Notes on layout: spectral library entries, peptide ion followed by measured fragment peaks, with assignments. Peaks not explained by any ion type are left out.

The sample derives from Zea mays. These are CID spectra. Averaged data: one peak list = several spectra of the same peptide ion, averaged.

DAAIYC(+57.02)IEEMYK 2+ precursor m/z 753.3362
258.103, 477 [b3]
371.185, 388 [b4]
568.228, 147 [y8^2]
570.253, 114 [y4]
694.279, 121 [b6]
699.291, 164 [y5]
812.372, 324 [y6]
972.402, 755 [y7]
1135.467, 999 [y8]
Assignment confidence: 0.99